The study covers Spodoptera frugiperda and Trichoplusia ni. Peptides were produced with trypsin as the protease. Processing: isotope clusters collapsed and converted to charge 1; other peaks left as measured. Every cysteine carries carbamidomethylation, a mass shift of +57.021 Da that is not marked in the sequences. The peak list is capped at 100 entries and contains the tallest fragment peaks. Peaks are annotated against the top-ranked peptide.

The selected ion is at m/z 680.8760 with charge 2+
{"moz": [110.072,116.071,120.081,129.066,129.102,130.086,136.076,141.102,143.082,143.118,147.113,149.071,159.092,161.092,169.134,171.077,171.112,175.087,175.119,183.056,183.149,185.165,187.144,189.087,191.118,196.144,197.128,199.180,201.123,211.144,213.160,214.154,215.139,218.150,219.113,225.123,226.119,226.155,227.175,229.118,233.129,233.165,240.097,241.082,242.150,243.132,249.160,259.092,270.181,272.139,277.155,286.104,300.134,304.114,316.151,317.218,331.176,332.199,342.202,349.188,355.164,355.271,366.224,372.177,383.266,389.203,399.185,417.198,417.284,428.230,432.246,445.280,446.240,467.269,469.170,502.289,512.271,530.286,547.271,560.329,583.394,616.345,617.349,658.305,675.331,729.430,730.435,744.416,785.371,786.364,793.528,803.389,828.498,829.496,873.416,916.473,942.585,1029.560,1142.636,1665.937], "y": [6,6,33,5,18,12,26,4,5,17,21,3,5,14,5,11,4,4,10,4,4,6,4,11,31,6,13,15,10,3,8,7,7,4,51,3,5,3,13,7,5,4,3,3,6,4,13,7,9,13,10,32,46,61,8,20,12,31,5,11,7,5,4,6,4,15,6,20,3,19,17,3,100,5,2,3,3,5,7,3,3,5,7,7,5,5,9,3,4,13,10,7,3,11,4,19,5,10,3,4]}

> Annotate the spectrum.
[(147.11, "y1"), (317.22, "y3"), (432.25, "y4"), (547.27, "y5"), (675.33, "y6"), (803.39, "y7"), (916.47, "y8"), (1029.56, "y9"), (1142.64, "y10"), (219.11, "b2"), (332.20, "b3"), (445.28, "b4"), (129.10, "y1-H2O"), (130.09, "y1-NH3"), (658.31, "y6-NH3"), (785.37, "y7-H2O"), (786.36, "y7-NH3"), (191.12, "a2"), (417.28, "a4"), (120.08, "Imm-F")]

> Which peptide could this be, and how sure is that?
AFLLLQQDN[+0.9840]GLK [firm, 99%]

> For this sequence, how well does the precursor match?
m/z (calc) = 680.8772; error = -1.7 ppm.